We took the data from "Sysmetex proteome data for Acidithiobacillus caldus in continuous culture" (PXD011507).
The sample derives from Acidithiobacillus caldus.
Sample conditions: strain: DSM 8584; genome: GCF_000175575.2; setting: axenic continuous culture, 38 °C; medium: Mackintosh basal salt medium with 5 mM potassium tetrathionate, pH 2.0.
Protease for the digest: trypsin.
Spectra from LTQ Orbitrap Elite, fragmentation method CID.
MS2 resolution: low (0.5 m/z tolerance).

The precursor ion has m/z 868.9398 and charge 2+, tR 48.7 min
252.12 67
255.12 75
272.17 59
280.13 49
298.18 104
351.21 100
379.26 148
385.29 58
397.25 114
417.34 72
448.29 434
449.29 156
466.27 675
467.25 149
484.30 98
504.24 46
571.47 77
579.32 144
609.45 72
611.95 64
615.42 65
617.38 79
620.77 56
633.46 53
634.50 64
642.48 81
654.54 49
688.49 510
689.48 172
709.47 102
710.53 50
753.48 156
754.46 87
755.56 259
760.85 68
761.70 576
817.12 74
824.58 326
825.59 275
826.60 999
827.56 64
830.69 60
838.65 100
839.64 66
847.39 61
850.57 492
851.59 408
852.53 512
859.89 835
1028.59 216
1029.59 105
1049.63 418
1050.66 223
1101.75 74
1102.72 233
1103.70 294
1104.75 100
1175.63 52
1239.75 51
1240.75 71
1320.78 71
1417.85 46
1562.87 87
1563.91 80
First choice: YRELFPQDAAELER
P(correct): 99%
Modifications: none; Theoretical neutral mass: 1735.8529 Da; Mass error: +7.0 ppm; Explained intensity: 39%; Bonds covered: 8 of 13; Taxon: Acidithiobacillus caldus
Interpreted peaks: parent-H2O++ at 859.89, y8++ at 466.27, y6+ at 688.49, b8+ at 1049.63, b9-NH3+ at 1103.70, b9-H2O+ at 1102.72, b8+ 13C at 1050.66, y9+ at 1028.59, y6+ 13C at 689.48, y10-H2O++ at 579.32, y9+ 13C at 1029.59, b5+ at 709.47, b9-NH3+ 13C at 1104.75, b13+ at 1562.87, b13+ 13C at 1563.91, y5+ at 617.38, y3+ at 417.34, b11+ at 1320.78, y10+ at 1175.63, b5+ 13C at 710.53, y12+ at 1417.85